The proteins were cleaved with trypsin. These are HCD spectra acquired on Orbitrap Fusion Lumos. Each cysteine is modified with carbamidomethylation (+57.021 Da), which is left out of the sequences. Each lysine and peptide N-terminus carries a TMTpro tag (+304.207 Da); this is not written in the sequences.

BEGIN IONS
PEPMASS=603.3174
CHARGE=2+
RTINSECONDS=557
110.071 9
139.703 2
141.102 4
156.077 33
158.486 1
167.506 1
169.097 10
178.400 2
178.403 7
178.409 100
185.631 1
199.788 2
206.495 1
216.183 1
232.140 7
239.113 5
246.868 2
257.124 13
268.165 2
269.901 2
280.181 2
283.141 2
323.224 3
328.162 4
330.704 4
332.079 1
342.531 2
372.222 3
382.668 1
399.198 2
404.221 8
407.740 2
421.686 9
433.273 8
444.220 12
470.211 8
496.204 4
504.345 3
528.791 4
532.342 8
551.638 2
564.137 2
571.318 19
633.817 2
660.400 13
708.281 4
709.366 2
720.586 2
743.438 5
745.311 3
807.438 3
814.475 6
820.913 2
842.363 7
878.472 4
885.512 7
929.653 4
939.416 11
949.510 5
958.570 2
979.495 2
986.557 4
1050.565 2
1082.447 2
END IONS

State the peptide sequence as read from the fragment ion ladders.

At charge 2+, a precursor m/z of 603.3174 gives a neutral mass of 1204.620 Da.

y series from the C-terminal end, starting value H2O + H+ (19.018):
y1 156.077: +137.059 = H
y2 257.124: +101.047 = T
y3 328.162: +71.038 = A
y4 399.198: +71.036 = A
Step from the last y ion to MH+: 806.43 = a stretch that the mass alone does not identify

b ladder (N-terminus first), start = proton (1.007):
b1 433.273: +432.266 = Q with the terminal +304.21
b2 532.342: +99.069 = V
b3 660.400: +128.058 = Q
b4 807.438: +147.038 = M(+15.99)
b5 878.472: +71.034 = A
b6 949.510: +71.038 = A
b7 1050.565: +101.055 = T
Delta mass, final b ion to full peptide (MH+ minus water): 137.05 = H

Peptide: QVQM(ox)AATH | calculated mass: 1204.619 Da.

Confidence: very strong
Peak labels: y1 (156.08) | y2 (257.12) | y3 (328.16) | y4 (399.20) | b1 (433.27) | b2 (532.34) | b3 (660.40) | b4 (807.44) | b5 (878.47) | b6 (949.51) | b7 (1050.57) | y2-H2O (239.11) | y7-CH4SO (709.37) | b4-CH4SO (743.44) | b5-CH4SO (814.48) | b6-CH4SO (885.51) | b7-CH4SO (986.56) | a2 (504.35) | parent-CH4SO(2+) (571.32) | Imm-H (110.07)